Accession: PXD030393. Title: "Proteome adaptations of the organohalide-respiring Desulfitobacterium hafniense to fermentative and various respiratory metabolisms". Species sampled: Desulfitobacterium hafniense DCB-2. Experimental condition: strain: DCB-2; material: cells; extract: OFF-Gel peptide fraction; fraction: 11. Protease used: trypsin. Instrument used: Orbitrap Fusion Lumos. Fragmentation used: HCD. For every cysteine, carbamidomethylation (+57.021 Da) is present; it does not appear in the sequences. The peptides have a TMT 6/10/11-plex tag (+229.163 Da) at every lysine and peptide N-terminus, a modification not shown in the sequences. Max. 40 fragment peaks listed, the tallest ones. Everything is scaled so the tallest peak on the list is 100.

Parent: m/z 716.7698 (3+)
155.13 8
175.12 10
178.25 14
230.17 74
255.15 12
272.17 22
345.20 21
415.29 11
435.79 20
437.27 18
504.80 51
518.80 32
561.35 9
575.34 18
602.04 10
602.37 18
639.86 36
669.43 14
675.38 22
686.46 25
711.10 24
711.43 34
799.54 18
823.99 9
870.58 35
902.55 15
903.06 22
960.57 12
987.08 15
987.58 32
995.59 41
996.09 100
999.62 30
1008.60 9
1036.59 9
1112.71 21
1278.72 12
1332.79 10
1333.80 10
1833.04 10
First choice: DKNGYLEALGKPR - confident
Formula: C88[13C]12H165N22[15N]3O26 | Monoisotopic mass: 2147.2671 Da | Mass error: +9.5 ppm | Bonds covered: 10 of 12 | Order not fixed by the main ion series: K2-N3, G10-K11
Fragment assignments: 175.12 = y1 | 272.17 = y2 | 686.46 = y4 | 799.54 = y5 | 870.58 = y6 | 435.79 = y6++ | 999.62 = y7 | 1112.71 = y8 | 1332.79 = y10 | 902.55 = y12++ | 602.04 = y12+++ | 345.20 = b1 | 437.27 = b4++ | 1036.59 = b5 | 518.80 = b5++ | 575.34 = b6++ | 1278.72 = b7 | 639.86 = b7++ | 675.38 = b8++ | 255.15 = y2-NH3 | 669.43 = y4-NH3 | 1008.60 = a5 | 711.10 = precursor-NH3+++ | 415.29 = int. GK | 230.17 = whole tag | 602.37 = y12+++ iso1 | 711.43 = precursor-NH3+++ iso1 | 903.06 = y12++ iso1 | 1333.80 = y10 iso1